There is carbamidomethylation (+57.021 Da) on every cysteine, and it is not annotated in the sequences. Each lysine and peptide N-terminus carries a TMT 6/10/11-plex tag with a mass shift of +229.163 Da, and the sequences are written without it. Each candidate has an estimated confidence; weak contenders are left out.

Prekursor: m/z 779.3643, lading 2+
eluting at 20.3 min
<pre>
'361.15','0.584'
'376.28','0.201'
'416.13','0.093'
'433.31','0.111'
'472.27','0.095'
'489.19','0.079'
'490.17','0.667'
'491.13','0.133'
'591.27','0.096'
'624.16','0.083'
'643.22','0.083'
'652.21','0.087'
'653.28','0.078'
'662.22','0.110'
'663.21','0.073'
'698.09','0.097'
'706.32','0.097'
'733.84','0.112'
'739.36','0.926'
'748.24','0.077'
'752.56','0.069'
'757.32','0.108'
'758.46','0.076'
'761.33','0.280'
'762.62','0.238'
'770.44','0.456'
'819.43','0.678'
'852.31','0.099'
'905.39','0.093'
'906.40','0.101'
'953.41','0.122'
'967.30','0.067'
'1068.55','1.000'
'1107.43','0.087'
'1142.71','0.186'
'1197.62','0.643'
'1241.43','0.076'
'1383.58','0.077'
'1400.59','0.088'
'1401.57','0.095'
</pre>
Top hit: SFCDLTDEWR
Certainty: 0.99
Modifications: only the fixed ones
Monoisotopic mass: 1556.7132 Da
Precursor mass error: +0.5 ppm
Explained intensity: 67%
Bond coverage: 8 of 9
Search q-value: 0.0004
Annotated peaks: 361.15 is y2 | 490.17 is y3 | 706.32 is y5 | 819.43 is y6 | 1241.43 is y9 | 624.16 is b3 | 739.36 is b4 | 852.31 is b5 | 953.41 is b6 | 1068.55 is b7 | 1197.62 is b8 | 1383.58 is b9 | 472.27 is y3-H2O | 770.44 is parent-H2O^2 | 491.13 is y3 13C

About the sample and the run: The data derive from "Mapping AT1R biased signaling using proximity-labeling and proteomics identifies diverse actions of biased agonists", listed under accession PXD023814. The biological material was derived from Homo sapiens. Sample details: material: cells (streptavidin-enriched proximity-labeled proteins); genotype: doxycycline-inducible AT1R-APEX overexpression; extract: biotin-streptavidin enrichment; method: TMT multiplexed labeling, Orbitrap. Digestion of the proteins employed trypsin. Fragmentation type: CID. MS2 resolution: low (0.5 m/z tolerance).